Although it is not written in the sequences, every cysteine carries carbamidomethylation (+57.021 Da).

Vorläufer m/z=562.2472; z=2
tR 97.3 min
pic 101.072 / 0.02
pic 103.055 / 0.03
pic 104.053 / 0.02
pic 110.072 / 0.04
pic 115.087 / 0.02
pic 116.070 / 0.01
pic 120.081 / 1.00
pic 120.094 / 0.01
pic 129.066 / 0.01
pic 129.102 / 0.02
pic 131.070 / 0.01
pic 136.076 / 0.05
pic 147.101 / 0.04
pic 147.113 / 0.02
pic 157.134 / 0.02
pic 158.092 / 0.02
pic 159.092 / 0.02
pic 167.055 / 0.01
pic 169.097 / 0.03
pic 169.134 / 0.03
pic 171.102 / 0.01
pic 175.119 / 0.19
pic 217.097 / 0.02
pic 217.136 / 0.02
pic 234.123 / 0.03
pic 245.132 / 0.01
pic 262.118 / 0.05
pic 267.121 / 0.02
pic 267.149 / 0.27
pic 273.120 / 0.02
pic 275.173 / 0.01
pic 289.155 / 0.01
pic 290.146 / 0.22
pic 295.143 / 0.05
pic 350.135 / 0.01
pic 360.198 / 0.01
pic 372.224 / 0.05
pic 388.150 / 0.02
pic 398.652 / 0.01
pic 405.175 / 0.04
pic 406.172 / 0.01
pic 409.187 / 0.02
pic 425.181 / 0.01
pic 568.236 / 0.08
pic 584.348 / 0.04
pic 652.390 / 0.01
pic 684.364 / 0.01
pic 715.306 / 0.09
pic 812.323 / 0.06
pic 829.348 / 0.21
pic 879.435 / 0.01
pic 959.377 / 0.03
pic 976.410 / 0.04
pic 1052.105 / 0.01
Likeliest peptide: FFNFYDDR
Certainty: very high
Modifications: none
Error: +2.5 ppm
Cleavages seen: 7 of 7
Observed mass: 1122.480 Da
Residues whose order the peaks leave open: none
What each peak is:
120.08 imm. F
136.08 imm. Y
158.09 y1-NH3+
175.12 y1+
234.12 FN-CO internal
262.12 FN internal
267.15 a2+
273.12 y2-NH3+
290.15 y2+
295.14 b2+
388.15 y3-NH3+
405.18 y3+
406.17 y6-H2O++
409.19 b3+
425.18 NFY internal
568.24 y4+
715.31 y5+
812.32 y6-NH3+
829.35 y6+
976.41 y7+

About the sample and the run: Taxonomy: Chlamydomonas reinhardtii. Recorded for this sample: strain: 21gr (CC-1690, mt+); genotype: wild type; material: cilia. Digest: trypsin. Peptides were fragmented with HCD and the spectra were recorded on Q Exactive HF.